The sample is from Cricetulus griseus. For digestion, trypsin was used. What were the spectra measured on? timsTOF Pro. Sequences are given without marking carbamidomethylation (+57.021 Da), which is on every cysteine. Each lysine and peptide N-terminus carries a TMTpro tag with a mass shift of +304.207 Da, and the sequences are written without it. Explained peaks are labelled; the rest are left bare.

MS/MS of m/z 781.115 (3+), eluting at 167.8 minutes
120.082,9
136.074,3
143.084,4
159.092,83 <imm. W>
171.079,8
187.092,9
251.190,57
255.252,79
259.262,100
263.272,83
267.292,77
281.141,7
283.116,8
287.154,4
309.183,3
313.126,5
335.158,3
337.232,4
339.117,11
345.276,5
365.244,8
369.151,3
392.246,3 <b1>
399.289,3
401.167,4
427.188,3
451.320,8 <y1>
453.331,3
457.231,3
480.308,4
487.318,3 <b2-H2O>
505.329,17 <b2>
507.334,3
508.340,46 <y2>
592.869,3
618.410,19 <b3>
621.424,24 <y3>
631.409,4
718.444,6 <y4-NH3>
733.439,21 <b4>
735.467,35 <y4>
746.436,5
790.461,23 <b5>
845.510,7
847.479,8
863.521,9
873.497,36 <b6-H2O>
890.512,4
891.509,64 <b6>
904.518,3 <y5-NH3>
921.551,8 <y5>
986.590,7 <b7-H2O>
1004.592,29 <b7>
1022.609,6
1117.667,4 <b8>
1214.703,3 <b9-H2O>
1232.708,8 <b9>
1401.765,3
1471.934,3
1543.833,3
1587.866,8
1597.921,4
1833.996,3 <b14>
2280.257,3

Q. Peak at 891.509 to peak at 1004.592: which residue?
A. The gap equals 113.083 and corresponds to leucine or isoleucine (L/I), which has a residue mass of 113.084.

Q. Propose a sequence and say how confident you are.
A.
#1 SLLDGTLLDSTWNLGK (99%)

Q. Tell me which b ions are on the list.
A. b1, b2, b3, b4, b5, b6, b7, b8, b9 and b14.

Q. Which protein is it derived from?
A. peptidylprolyl isomerase (Fkbp9, G3HMQ0), residues 399 to 414.

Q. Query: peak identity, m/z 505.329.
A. The identity of the m/z 505.329 peak is b2: the first 2 residues (SL), charge 1+.

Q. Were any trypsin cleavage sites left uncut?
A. Missed cleavages: none.